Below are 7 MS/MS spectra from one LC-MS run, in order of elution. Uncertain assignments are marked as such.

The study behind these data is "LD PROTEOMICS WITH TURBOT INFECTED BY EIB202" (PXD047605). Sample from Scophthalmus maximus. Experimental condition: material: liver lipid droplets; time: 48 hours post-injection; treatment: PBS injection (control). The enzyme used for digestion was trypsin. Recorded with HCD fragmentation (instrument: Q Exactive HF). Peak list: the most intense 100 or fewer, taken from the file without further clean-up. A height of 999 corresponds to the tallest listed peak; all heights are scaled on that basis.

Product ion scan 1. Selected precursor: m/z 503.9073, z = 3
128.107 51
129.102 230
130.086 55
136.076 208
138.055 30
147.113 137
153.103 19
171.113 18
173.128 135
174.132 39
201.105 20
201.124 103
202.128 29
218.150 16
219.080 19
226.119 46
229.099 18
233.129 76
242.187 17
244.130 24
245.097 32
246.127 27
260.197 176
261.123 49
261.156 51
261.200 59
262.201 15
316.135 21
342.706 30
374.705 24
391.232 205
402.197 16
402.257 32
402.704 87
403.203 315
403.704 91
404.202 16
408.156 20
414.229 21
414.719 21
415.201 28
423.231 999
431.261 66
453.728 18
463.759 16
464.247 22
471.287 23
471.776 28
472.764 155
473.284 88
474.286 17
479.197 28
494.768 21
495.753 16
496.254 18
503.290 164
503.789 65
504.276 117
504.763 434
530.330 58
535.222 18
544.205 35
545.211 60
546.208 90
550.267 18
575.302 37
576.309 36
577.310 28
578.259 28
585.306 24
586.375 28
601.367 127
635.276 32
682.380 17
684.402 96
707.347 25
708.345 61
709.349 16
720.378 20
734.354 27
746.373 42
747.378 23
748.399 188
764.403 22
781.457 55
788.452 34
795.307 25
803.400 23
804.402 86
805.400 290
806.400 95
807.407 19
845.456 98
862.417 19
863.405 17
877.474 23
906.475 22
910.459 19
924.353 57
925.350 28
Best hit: ES[Dehydrated]QAHMEELAQVR (0.25); else E[Dehydrated]SQAHMEELAQVR (0.10); else another sequence or form (0.65)
These differ only in where the modification sits.
Observed mass: 1508.700 Da
Labelled peaks under the best match: 473.28 = y4+, 474.29 = y4+ isotope, 535.22 = b5+, 586.38 = y5+, 795.31 = b7+, 924.35 = b8+, 925.35 = b8+ isotope

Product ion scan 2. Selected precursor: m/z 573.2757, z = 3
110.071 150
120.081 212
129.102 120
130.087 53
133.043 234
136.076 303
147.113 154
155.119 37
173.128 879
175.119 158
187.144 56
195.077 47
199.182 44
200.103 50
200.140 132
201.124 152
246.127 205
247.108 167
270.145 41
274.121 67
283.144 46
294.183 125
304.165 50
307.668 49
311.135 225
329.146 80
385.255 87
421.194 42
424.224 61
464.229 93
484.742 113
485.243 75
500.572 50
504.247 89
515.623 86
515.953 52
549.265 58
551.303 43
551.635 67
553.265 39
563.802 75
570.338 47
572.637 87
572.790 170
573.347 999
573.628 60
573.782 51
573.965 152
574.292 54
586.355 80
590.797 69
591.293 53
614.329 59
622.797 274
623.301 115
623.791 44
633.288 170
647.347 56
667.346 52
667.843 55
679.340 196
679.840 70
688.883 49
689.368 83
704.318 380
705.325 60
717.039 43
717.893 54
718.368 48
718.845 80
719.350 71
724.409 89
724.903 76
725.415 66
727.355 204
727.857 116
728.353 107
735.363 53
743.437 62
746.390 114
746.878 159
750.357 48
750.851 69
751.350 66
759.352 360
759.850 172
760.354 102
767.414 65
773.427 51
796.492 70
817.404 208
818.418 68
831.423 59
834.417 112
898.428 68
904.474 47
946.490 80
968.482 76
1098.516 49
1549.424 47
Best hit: SIC[Carbamidomethyl]IFEHNM[Oxidation]GQPLR (0.99)
Chemical formula: C73H116N22O22S2
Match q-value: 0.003
Observed mass: 1716.805 Da
Specificity: one end was not made by the enzyme
Labelled peaks: 110.07 = imm H, 120.08 = imm F, 133.04 = imm C(cam), 173.13 = a2+, 175.12 = y1+, 201.12 = b2+, 283.14 = internal GQP, 385.26 = y3+, 421.19 = internal C[Carbamidomethyl]IF, 484.74 = y8++, 485.24 = y8++ isotope, 549.27 = y9++, 570.34 = y5+, 590.80 = y10-CH4SO++, 591.29 = y10-CH4SO++ isotope, 622.80 = y10++, 623.30 = y10++ isotope, 679.34 = y11++, 679.84 = y11++ isotope, 727.36 = y12-CH4SO++, 727.86 = y12-CH4SO++ isotope, 728.35 = y12-CH4SO++ 2nd isotope, 750.36 = b6+, 750.85 = y12-NH3++, 751.35 = y12-NH3++ isotope, 759.35 = y12++, 759.85 = y12++ isotope, 760.35 = y12++ 2nd isotope, 767.41 = y7-CH4SO+, 831.42 = y7+, 904.47 = y8-CH4SO+, 968.48 = y8+

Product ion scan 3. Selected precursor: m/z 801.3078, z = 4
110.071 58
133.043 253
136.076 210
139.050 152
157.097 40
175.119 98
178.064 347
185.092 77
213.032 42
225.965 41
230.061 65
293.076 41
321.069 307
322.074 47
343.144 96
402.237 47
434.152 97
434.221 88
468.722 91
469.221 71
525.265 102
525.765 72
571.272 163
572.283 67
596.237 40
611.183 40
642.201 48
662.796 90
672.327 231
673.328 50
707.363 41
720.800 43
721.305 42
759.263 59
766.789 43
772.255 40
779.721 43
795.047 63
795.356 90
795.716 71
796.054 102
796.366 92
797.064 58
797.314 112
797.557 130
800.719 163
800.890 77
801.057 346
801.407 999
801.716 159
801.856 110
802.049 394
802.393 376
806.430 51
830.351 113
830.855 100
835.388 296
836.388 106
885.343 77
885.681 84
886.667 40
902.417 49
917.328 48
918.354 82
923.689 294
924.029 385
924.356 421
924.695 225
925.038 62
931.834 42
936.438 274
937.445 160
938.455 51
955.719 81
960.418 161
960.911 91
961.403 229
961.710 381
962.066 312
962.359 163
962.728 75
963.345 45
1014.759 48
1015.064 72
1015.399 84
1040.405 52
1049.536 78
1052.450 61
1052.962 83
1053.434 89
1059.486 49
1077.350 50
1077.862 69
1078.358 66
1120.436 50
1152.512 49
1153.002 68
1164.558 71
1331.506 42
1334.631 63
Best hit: C[Carbamidomethyl]C[Carbamidomethyl]LDGYH[Carbamidomethyl]C[Carbamidomethyl]C[Carbamidomethyl]PYGYDC[Carbamidomethyl]DLTYTHC[Carbamidomethyl]VR (0.65); else C[Carbamidomethyl]C[Carbamidomethyl]LD[Carbamidomethyl]GYHC[Carbamidomethyl]C[Carbamidomethyl]PYGYDC[Carbamidomethyl]DLTYTHC[Carbamidomethyl]VR (0.10); else another sequence or form (0.25)
These differ only in where the modification sits.
Observed mass: 3201.202 Da
Labelled peaks under the best match: 110.07 = imm H, 133.04 = a1+, 136.08 = imm Y, 175.12 = y1+, 293.08 = a2+, 321.07 = b2+, 322.07 = b2+ isotope, 434.15 = b3+, 434.22 = y3+, 468.72 = y7++, 469.22 = y7++ isotope, 525.27 = y8++, 525.77 = y8++ isotope, 571.27 = y4+, 596.24 = internal PYGYD, 642.20 = b9++, 662.80 = y10++, 672.33 = y5+, 673.33 = y5+ isotope, 772.26 = b11++, 830.35 = y13++, 830.86 = y13++ isotope, 835.39 = y6+, 836.39 = y6+ isotope, 885.34 = y20+++, 885.68 = y20+++ isotope, 923.69 = y21+++, 924.03 = y21+++ isotope, 924.36 = y21+++ 2nd isotope, 924.70 = y21+++ 3rd isotope, 936.44 = y7+, 937.45 = y7+ isotope, 938.46 = y7+ 2nd isotope, 960.42 = y15++, 960.91 = y15++ isotope, 961.40 = y22+++, 963.35 = b7+, 1040.41 = y16++, 1049.54 = y8+, 1077.35 = b16++, 1120.44 = y17++, 1164.56 = y9+

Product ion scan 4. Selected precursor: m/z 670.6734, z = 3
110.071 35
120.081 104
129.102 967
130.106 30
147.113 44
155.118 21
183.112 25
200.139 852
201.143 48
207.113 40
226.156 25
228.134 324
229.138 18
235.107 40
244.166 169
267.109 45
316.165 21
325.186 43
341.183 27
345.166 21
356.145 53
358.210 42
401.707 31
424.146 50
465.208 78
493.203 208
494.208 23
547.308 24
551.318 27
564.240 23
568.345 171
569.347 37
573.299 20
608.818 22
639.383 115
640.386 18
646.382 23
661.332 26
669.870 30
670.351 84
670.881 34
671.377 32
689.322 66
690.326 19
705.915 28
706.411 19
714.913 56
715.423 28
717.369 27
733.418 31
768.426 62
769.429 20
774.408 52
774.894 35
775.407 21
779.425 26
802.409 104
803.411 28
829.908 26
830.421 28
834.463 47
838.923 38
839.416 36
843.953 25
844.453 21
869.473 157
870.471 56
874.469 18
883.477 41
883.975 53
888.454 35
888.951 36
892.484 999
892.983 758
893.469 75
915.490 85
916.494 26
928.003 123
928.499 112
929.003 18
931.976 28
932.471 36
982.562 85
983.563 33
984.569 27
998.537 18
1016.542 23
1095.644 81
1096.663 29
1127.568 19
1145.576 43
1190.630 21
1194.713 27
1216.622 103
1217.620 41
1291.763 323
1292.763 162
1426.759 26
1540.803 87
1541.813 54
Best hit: FSVENN[Deamidated]KDQLTSVSEALK (0.65); else FSVEN[Deamidated]NKDQLTSVSEALK (0.25)
These differ only in where the modification sits.
Observed mass: 2008.998 Da
Labelled peaks under the best match: 120.08 = imm F, 129.10 = y1-H2O+, 130.11 = y1-H2O+ isotope, 147.11 = y1+, 207.11 = a2+, 235.11 = b2+, 316.17 = b3-H2O+, 358.21 = y7-H2O++, 547.31 = y5+, 646.38 = y6+, 717.37 = y13++, 733.42 = y7+, 774.41 = y14++, 829.91 = y15-H2O++, 830.42 = y15-NH3++, 834.46 = y8+, 838.92 = y15++, 888.45 = y16++, 888.95 = y16++ isotope, 931.98 = y17++, 932.47 = b17++, 1190.63 = y11+

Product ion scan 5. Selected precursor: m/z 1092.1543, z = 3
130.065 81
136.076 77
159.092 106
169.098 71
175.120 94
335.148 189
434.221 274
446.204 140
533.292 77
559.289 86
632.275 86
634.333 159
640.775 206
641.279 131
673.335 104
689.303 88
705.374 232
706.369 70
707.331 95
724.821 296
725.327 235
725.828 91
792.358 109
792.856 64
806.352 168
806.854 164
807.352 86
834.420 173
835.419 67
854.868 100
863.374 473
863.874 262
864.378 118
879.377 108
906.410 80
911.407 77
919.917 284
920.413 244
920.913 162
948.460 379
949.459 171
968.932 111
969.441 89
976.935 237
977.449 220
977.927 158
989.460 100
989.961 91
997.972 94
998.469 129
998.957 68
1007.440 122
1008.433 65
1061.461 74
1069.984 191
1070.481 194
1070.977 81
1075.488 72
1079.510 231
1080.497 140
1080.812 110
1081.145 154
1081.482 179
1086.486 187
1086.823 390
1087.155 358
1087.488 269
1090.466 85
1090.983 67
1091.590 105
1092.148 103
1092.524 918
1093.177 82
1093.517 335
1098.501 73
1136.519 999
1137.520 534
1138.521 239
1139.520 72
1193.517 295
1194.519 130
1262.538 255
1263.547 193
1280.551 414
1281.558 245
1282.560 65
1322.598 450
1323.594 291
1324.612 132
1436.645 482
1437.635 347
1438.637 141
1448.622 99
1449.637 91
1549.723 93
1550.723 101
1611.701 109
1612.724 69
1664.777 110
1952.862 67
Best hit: VEFHH[Carbamidomethyl]GDQWSPAYNLNWGMNEATVVC[Carbamidomethyl]R (0.55); else VEFH[Carbamidomethyl]HGDQWSPAYNLNWGMNEATVVC[Carbamidomethyl]R (0.10); else [Carbamidomethyl]-VEFHHGDQWSPAYNLNWGMNEATVVC[Carbamidomethyl]R (0.05); else another sequence or form (0.30)
These differ only in where the modification sits.
Observed mass: 3273.441 Da
Labelled peaks under the best match: 136.08 = imm Y, 159.09 = imm W, 169.10 = internal PA, 175.12 = y1+, 335.15 = y2+, 434.22 = y3+, 446.20 = internal PAYN, 533.29 = y4+, 559.29 = internal PAYNL, 632.28 = b10-NH3++, 634.33 = y5+, 640.78 = b10++, 641.28 = b10++ isotope, 673.34 = internal PAYNLN, 689.30 = b11++, 705.37 = y6+, 707.33 = b5+, 724.82 = b12++, 725.33 = b12++ isotope, 725.83 = b12++ 2nd isotope, 806.35 = b13++, 806.85 = b13++ isotope, 807.35 = b13++ 2nd isotope, 834.42 = y7+, 835.42 = y7+ isotope, 854.87 = b14-NH3++, 863.37 = b14++, 863.87 = b14++ isotope, 864.38 = b14++ 2nd isotope, 879.38 = b7+, 911.41 = b15-NH3++, 919.92 = b15++, 920.41 = b15++ isotope, 920.91 = b15++ 2nd isotope, 948.46 = y8+, 949.46 = y8+ isotope, 976.94 = b16++, 989.46 = y17-NH3++, 989.96 = y17-NH3++ isotope, 997.97 = y17++, 998.47 = y17++ isotope, 1007.44 = b8+, 1061.46 = b17-NH3++, 1069.98 = b17++, 1070.48 = b17++ isotope, 1070.98 = b17++ 2nd isotope, 1079.51 = y9+, 1086.49 = parent-NH3+++, 1086.82 = parent-NH3+++ isotope, 1087.16 = parent-NH3+++ 2nd isotope, 1087.49 = parent-NH3+++ 3rd isotope, 1098.50 = b18++, 1136.52 = y10+, 1137.52 = y10+ isotope, 1138.52 = y10+ 2nd isotope, 1139.52 = y10+ 3rd isotope, 1193.52 = b9+, 1194.52 = b9+ isotope, 1262.54 = b10-H2O+, 1263.55 = b10-H2O+ isotope, 1280.55 = b10+, 1281.56 = b10+ isotope, 1282.56 = b10+ 2nd isotope, 1322.60 = y11+, 1323.59 = y11+ isotope, 1436.65 = y12+, 1448.62 = b12+, 1449.64 = b12+ isotope, 1549.72 = y13+, 1550.72 = y13+ isotope, 1611.70 = b13+, 1952.86 = b16+

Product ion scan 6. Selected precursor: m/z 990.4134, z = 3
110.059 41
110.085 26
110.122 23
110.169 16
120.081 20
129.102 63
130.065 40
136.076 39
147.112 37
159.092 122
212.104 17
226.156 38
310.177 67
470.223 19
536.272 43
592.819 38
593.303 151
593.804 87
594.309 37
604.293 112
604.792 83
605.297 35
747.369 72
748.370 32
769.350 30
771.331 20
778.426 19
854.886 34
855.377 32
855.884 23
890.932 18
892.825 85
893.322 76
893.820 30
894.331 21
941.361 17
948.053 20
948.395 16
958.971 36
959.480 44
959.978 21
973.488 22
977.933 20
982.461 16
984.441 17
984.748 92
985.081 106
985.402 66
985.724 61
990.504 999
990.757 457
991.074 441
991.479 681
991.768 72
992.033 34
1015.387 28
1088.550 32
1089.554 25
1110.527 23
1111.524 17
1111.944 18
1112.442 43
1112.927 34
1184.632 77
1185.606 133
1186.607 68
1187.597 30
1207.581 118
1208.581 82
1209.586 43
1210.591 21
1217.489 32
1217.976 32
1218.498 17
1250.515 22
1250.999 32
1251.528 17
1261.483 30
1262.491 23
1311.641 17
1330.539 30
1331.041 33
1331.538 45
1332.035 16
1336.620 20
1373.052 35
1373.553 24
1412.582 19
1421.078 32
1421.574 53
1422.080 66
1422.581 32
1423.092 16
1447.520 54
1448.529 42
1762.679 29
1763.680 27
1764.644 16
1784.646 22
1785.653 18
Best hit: KPEDWDEDMDGEWEPPMIPNPEYK with a sodium ion in place of a proton (+21.982 Da) (unlocalised) (0.90)
Observed mass: 2968.218 Da
Labelled peaks: 129.10 = y1-H2O+, 136.08 = imm Y, 147.11 = y1+, 159.09 = imm W, 212.10 = internal PN, 226.16 = b2+, 310.18 = y2+, 470.22 = b4+, 536.27 = y4+, 593.30 = y10++, 593.80 = y10++ isotope, 594.31 = y10++ 2nd isotope, 747.37 = y6+, 748.37 = y6+ isotope, 771.33 = b6+, 854.89 = y14++, 892.83 = b14++, 893.32 = b14++ isotope, 893.82 = b14++ 2nd isotope, 941.36 = b15++, 973.49 = y8-H2O+, 977.93 = y16++, 984.75 = parent-NH3+++, 985.08 = parent-NH3+++ isotope, 1015.39 = b8+, 1088.55 = y9+, 1089.55 = y9+ isotope, 1111.94 = b18++, 1112.44 = b18++ isotope, 1185.61 = y10+, 1186.61 = y10+ isotope, 1217.49 = b20++, 1250.52 = y20++, 1261.48 = b10+, 1262.49 = b10+ isotope, 1330.54 = b22++, 1331.04 = b22++ isotope, 1331.54 = b22++ 2nd isotope, 1332.04 = b22++ 3rd isotope, 1336.62 = y11+, 1412.58 = y23-NH3++, 1421.08 = y23++, 1421.57 = y23++ isotope, 1422.08 = y23++ 2nd isotope, 1422.58 = y23++ 3rd isotope, 1447.52 = b12+, 1448.53 = b12+ isotope, 1784.65 = b14+, 1785.65 = b14+ isotope

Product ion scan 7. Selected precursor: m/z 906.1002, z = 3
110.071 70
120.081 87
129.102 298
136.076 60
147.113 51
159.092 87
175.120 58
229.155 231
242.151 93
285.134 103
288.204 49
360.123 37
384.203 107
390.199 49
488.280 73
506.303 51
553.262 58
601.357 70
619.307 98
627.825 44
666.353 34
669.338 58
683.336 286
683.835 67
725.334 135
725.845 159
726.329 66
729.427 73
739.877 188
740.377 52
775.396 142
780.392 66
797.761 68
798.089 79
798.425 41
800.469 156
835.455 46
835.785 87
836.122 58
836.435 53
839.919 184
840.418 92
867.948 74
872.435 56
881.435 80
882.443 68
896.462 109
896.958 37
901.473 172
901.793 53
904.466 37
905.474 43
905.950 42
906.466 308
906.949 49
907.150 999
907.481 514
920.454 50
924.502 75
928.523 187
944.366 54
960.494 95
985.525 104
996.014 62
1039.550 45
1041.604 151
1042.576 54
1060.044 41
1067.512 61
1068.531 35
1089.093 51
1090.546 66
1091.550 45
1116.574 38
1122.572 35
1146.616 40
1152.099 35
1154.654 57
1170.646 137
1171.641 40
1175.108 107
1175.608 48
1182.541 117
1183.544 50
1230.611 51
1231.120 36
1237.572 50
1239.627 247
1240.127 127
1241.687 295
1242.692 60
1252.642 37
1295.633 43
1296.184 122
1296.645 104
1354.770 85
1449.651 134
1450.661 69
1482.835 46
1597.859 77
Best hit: LVM[Oxidation]QLN[Deamidated]GFVEGSEIDWTNLYDQK (0.90)
Chemical formula: C121H182N28O41S
Observed mass: 2715.279 Da
Labelled peaks: 120.08 = imm F, 129.10 = y1-H2O+, 136.08 = imm Y, 147.11 = y1+, 159.09 = imm W, 390.20 = y3+, 553.26 = y4+, 666.35 = y5+, 780.39 = y6+, 881.44 = y7+, 882.44 = y7+ isotope, 920.45 = b8+, 1067.51 = y8+, 1182.54 = y9+, 1183.54 = y9+ isotope, 1295.63 = y10+